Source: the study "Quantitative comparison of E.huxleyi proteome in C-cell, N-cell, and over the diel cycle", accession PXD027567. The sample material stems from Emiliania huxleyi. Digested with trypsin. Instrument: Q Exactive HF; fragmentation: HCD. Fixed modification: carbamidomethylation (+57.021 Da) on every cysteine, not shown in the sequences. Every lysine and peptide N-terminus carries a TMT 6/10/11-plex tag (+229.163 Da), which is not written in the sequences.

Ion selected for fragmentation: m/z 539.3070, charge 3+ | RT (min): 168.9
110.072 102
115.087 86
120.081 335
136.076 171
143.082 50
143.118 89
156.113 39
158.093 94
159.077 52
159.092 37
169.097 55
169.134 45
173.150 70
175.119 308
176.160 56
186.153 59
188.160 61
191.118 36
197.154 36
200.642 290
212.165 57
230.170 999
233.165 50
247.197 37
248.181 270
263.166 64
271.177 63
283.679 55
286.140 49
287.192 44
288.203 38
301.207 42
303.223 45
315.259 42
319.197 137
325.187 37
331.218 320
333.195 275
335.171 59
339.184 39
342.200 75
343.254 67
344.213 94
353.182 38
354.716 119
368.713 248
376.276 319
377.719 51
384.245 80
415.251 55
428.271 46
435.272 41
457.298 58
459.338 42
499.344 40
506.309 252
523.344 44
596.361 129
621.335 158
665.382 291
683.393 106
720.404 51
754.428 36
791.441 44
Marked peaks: 175.119 y1; 288.203 y2; 435.272 y3; 506.309 y4; 621.335 y5; 720.404 y6; 791.441 y7; 331.218 b1; 428.271 b2; 596.361 b4; 683.393 b5; 754.428 b6; 158.093 y1-NH3; 271.177 y2-NH3; 665.382 b5-H2O; 303.223 a1; 286.140 internal AVD; 353.182 internal PPAS; 120.081 immonium F; 230.170 cleaved tag
Ranked matches:
1. TPPASAAAVDAFLR 99%
PTMs: only the fixed ones
Monoisotopic mass: 1614.8932 Da
Precursor error: +3.7 ppm
Bond coverage: 12 of 13
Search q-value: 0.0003
Precursor neutral mass: 1614.899 Da
Order taken from the database: P3-A4